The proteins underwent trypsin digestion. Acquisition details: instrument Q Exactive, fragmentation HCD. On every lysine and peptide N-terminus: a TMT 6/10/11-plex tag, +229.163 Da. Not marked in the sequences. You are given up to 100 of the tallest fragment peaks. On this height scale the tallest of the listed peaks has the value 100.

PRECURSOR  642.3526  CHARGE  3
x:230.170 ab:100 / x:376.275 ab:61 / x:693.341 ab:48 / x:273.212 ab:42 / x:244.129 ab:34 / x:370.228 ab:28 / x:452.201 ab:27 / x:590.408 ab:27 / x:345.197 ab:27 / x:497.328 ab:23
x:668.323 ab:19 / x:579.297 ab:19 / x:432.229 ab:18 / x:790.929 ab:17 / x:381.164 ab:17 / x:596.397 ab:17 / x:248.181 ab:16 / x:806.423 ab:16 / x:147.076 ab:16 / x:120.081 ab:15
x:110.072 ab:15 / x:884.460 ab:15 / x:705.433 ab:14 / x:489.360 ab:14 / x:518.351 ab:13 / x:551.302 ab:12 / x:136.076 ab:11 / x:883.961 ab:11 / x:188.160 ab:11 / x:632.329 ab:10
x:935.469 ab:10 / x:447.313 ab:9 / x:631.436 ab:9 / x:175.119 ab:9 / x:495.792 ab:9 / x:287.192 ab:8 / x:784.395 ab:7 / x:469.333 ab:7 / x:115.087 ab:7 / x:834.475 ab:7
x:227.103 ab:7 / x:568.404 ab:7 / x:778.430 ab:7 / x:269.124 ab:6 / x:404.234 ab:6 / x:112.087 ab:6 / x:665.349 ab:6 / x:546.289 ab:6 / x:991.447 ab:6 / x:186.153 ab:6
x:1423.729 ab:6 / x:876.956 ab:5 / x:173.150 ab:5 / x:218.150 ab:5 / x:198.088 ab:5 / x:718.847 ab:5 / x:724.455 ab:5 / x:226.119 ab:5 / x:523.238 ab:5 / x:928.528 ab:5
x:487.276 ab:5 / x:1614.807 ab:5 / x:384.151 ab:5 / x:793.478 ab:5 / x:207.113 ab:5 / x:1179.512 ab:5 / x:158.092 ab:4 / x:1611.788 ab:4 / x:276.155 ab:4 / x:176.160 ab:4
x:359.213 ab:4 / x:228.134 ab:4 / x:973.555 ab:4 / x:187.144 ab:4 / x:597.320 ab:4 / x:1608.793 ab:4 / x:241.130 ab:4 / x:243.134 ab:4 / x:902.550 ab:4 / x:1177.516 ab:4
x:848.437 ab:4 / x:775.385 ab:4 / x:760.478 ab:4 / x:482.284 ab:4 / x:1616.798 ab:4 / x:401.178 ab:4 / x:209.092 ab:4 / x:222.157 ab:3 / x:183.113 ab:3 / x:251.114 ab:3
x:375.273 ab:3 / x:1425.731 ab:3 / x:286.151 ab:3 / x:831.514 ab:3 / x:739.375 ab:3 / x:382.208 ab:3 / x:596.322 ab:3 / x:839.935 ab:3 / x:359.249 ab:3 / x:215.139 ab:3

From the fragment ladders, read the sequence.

The 3+ precursor ion, m/z 642.3526, has neutral mass 1924.036 Da.

In the y series, reading runs from the C-terminus and begins at water plus a proton (19.018):
y1 376.275: +357.257 = K(+229.16)
y2 489.360: +113.085 = L/I
y3 590.408: +101.048 = T
y4 705.433: +115.025 = D
y5 834.475: +129.042 = E
MH+ exceeds the last y ion by 1090.57, corresponding to unidentified residues

b fragments, read from the N-terminus, starting with one proton (1.007):
b1 345.197: +344.190 = possibly D, after taking off the terminal +229.16
b2 432.229: +87.032 = S
b3 579.297: +147.068 = F
b4 693.341: +114.044 = N
b5 806.423: +113.082 = L/I
b6 935.469: +129.046 = E

b 935.469 plus y 834.475 differs from the neutral mass plus two protons by 156.11 = R

Result: {344.190}SFNLEREDTLK, incomplete where a mass is shown. I and L are not distinguished.

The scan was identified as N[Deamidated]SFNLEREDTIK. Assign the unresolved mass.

344.190 = [TMT6plex]-N[Deamidated] (calculated 344.190)
Total: 1924.031 Da calculated, 1924.036 Da from the precursor.

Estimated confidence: 99%
Annotated peaks:
Imm-R-NH3	112.09
Imm-F	120.08
whole tag	230.17
y3-NH3^2	287.19
b1	345.20
y1-NH3	359.25
y1	376.28
int RED	401.18
a2	404.23
b2	432.23
y6-NH3^2	487.28
y2	489.36
y6^2	495.79
b7^2	546.29
a3	551.30
b3	579.30
y3	590.41
a4	665.35
b9^2	668.32
b4	693.34
y4	705.43
b10^2	718.85
b11^2	775.39
a5	778.43
y11^2	790.93
b5	806.42
y5	834.48
b6	935.47
y6-NH3	973.56